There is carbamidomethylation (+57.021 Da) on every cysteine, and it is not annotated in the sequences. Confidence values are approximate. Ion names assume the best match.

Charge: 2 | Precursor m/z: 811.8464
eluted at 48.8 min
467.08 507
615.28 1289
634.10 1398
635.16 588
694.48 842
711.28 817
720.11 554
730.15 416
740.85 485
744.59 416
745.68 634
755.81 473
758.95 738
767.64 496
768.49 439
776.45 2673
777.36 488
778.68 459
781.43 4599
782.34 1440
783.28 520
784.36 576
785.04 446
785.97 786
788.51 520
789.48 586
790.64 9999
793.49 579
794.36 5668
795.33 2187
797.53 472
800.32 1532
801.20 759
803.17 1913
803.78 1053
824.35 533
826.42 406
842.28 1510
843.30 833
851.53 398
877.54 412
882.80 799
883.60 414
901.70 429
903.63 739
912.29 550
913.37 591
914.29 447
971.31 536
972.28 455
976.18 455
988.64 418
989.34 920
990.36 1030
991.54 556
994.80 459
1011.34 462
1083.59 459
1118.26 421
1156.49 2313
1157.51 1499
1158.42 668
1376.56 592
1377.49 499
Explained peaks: 634.10 = y5, 781.43 = y6 +F, 912.29 = y7 +M, 1156.49 = y9 +PF, 467.08 = b4, 711.28 = b6 +PF, 842.28 = b7 +M, 989.34 = b8 +F, 1376.56 = b11 +CNI, 824.35 = b7-18, 971.31 = b8-18, 803.78 = precursor-17^2+, 635.16 = y5 iso1, 782.34 = y6 iso1, 843.30 = b7 iso1, 1157.51 = y9 iso1, 1377.49 = b11 iso1
Possible identities:
1. FSTMPFMFCNINN [80%]

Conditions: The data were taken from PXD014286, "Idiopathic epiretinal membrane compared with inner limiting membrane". The specimen is from Homo sapiens. The sample: material: epiretinal membrane; clinical group: idiopathic epiretinal membrane. Protein digestion was performed with trypsin. The instrument in this experiment was Orbitrap Fusion; ions were fragmented by CID. Fragment masses are of low resolution, good to about 0.5 m/z.